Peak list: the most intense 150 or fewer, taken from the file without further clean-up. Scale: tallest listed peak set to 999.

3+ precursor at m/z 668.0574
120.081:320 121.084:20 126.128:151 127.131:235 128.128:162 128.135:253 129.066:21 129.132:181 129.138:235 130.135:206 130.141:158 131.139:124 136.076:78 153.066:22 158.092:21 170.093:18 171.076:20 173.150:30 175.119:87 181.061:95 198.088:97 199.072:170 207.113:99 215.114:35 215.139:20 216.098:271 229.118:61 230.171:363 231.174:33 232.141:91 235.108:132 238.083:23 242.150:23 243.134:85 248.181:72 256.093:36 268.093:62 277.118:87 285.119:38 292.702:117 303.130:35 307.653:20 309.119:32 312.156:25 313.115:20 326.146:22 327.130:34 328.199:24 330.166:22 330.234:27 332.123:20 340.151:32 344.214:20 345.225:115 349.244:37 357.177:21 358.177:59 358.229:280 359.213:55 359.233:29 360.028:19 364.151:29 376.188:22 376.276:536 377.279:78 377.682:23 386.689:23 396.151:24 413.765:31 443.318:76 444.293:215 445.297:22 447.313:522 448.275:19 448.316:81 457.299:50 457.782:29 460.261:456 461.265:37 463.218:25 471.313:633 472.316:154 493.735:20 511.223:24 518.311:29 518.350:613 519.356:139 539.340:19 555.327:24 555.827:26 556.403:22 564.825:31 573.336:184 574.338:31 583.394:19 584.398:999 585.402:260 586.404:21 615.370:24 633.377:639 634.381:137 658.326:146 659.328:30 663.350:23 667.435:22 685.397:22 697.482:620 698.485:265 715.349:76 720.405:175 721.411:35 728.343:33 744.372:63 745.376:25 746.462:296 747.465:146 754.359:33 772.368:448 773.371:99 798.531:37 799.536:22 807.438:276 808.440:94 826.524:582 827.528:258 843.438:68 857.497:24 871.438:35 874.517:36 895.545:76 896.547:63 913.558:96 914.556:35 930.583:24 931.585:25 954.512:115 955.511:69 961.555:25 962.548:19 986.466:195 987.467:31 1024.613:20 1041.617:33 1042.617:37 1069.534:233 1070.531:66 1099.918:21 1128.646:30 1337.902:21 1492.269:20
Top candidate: [+229.1629]-QLLLESQSQLDAAK[+229.1629], near certain, 99%
Elemental formula: C82[13C]8H154N20[15N]2O28
Calculated monoisotopic mass: 2001.1512 Da
Precursor mass error: -0.4 ppm
Intensity explained: 64%
Cleavages seen: 13 of 13
Protein match: Ribosome-binding protein 1 (RRBP1, Q9P2E9)
Residues: 1228-1241
Order not fixed by the main ion series: none
Fragment annotation: reporter ion (126.13), reporter ion (127.13), reporter ion (128.13), reporter ion (128.14), reporter ion (129.13), reporter ion (129.14), reporter ion (130.14), reporter ion (130.14), reporter ion (131.14), int SQ-H2O (198.09), int LE-CO (215.14), int SQ (216.10), int LD (229.12), cleaved tag (230.17), cleaved tag 13C (231.17), int QL (242.15), int LE (243.13), int SQS-H2O (285.12), int SQS (303.13), int LES-H2O (312.16), int LES (330.17), a1 (330.23), int QLD (357.18), b1 (358.23), b1 13C (359.23), y1 (376.28), y1 13C (377.28), a2 (443.32), y2 (447.31), y2 13C (448.32), b2 (471.31), b2 13C (472.32), y3 (518.35), y3 13C (519.36), a3 (556.40), b3 (584.40), b3 13C (585.40), b3 13C2 (586.40), y4-H2O (615.37), y4 (633.38), y4 13C (634.38), b4 (697.48), b4 13C (698.49), y5 (746.46), y5 13C (747.47), a5 (798.53), a5 13C (799.54), b5 (826.52), b5 13C (827.53), y6-NH3 (857.50), y6 (874.52), b6-H2O (895.55), b6-H2O 13C (896.55), b6 (913.56), b6 13C (914.56), y7 (961.56), b7 (1041.62), b7 13C (1042.62), b8 (1128.65)

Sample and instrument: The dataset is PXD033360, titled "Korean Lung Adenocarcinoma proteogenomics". The sample was taken from Homo sapiens. The digesting enzyme was trypsin. Which instrument and fragmentation? Q Exactive and HCD.